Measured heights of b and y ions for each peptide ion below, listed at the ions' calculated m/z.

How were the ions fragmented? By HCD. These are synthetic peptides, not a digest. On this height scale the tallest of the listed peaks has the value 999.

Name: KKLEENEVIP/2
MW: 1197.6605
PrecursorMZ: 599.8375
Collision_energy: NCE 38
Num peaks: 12
116.071 999 y_1
229.155 150 y_2
257.197 60 b_2
370.281 50 b_3
436.230 60 b_7 2+
485.764 30 b_8 2+
499.324 40 b_4
628.366 60 b_5
742.409 50 b_6
871.452 220 b_7
970.520 260 b_8
1083.604 50 b_9

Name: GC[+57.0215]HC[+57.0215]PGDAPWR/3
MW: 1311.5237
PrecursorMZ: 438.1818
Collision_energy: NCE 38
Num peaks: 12
175.119 909 y_1
229.629 320 y_3 2+
355.118 220 b_3
361.198 470 y_2
392.629 20 b_7 2+
458.251 999 y_3
515.149 220 b_4
529.288 519 y_4
644.315 160 y_5
669.223 110 b_6
701.337 70 y_6
784.250 30 b_7

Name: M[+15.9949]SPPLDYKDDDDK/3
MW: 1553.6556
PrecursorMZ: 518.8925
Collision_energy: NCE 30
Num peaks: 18
147.113 200 y_1
235.075 230 b_2
262.140 500 y_2
368.161 60 y_6 2+
377.167 60 y_3
449.693 480 y_7 2+
492.194 50 y_4
507.207 20 y_8 2+
563.749 70 y_9 2+
607.221 230 y_5
612.275 759 y_10 2+
660.801 999 y_11 2+
704.317 50 y_12 2+
735.316 100 y_6
898.379 100 y_7
1013.406 110 y_8
1126.490 70 y_9
1223.543 150 y_10

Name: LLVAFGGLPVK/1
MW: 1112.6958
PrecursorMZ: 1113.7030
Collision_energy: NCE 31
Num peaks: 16
147.113 200 y_1
227.175 160 b_2
246.181 60 y_2
326.244 200 b_3
343.234 999 y_3
397.281 150 b_4
456.318 130 y_4
513.340 150 y_5
544.349 70 b_5
570.361 360 y_6
601.371 80 b_6
658.392 470 b_7
717.429 240 y_7
771.476 210 b_8
788.466 250 y_8
887.535 100 y_9

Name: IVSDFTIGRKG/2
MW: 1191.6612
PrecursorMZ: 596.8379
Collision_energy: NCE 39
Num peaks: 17
204.134 60 y_2
213.160 270 b_2
300.192 30 b_3
316.198 20 y_6 2+
360.235 20 y_3
389.732 50 y_7 2+
415.219 20 b_4
417.257 210 y_4
447.246 20 y_8 2+
490.762 70 y_9 2+
530.341 210 y_5
540.296 30 y_10 2+
631.389 330 y_6
778.457 549 y_7
893.484 180 y_8
980.516 999 y_9
1079.584 140 y_10

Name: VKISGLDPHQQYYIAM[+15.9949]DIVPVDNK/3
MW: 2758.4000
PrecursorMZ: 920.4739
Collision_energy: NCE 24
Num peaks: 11
228.171 250 b_2
261.156 125 y_2
572.304 999 y_5
713.419 500 b_7
765.391 250 b_13 2+
857.452 125 b_15 2+
899.483 500 y_8
1024.001 250 y_17 2+
1094.559 125 b_19 2+
1117.556 250 y_10
1266.626 125 y_22 2+

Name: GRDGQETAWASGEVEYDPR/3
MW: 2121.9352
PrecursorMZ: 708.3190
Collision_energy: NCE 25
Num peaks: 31
175.119 60 y_1
272.172 999 y_2
387.199 30 y_3
389.690 40 y_6 2+
408.186 30 b_8 2+
501.225 160 b_9 2+
514.237 40 b_5
536.744 130 b_10 2+
550.262 100 y_4
580.260 80 b_11 2+
643.279 50 b_6
673.292 70 b_13 2+
679.305 350 y_5
722.826 30 b_14 2+
744.327 60 b_7
778.373 270 y_6
787.348 60 b_15 2+
815.364 440 b_8
907.416 120 y_7
926.393 20 b_17 2+
964.437 280 y_8
1001.444 180 b_9
1033.464 30 y_18 2+
1051.469 430 y_9
1072.481 160 b_10
1122.506 200 y_10
1159.513 70 b_11
1216.534 20 b_12
1308.585 60 y_11
1345.577 70 b_13
1573.688 20 b_15

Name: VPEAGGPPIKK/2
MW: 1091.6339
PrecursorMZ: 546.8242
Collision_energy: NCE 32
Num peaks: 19
147.113 210 y_1
197.128 100 b_2
275.208 90 y_2
326.171 50 b_3
384.242 20 y_8 2+
388.292 10 y_3
397.208 20 b_4
448.764 20 y_9 2+
454.230 10 b_5
485.345 30 y_4
497.290 999 y_10 2+
511.251 20 b_6
582.397 90 y_5
639.419 50 y_6
696.440 240 y_7
767.477 430 y_8
818.441 40 b_9
896.520 380 y_9
993.573 120 y_10

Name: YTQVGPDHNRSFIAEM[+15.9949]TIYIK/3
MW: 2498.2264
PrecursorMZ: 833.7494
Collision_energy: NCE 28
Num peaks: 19
147.113 118 y_1
260.197 88 y_2
265.118 118 b_2
393.177 294 b_3
423.260 147 y_3
492.245 118 b_4
549.267 59 b_5
701.829 88 b_12 2+
801.421 59 y_13 2+
869.951 176 y_14 2+
931.928 88 b_16 2+
975.991 323 y_16 2+
982.452 88 b_17 2+
984.507 88 y_8
1004.501 999 y_17 2+
1038.994 118 b_18 2+
1054.036 353 y_18 2+
1118.065 118 y_19 2+
1120.526 147 b_19 2+

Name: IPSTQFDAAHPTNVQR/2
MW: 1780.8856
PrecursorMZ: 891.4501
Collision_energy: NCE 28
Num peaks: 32
175.119 100 y_1
211.144 70 b_2
298.176 30 b_3
303.178 70 y_2
399.224 30 b_4
402.246 30 y_3
497.265 20 y_9 2+
516.289 20 y_4
527.282 70 b_5
554.778 20 y_10 2+
617.337 40 y_5
628.313 40 y_11 2+
674.351 40 b_6
692.342 70 y_12 2+
714.389 999 y_6
742.866 150 y_13 2+
786.382 210 y_14 2+
789.378 150 b_7
834.908 949 y_15 2+
851.448 440 y_7
860.415 60 b_8
922.485 200 y_8
931.452 120 b_9
993.522 280 y_9
1068.511 380 b_10
1108.549 210 y_10
1255.618 230 y_11
1380.654 20 b_13
1383.676 50 y_12
1484.724 30 y_13
1571.756 70 y_14
1607.781 20 b_15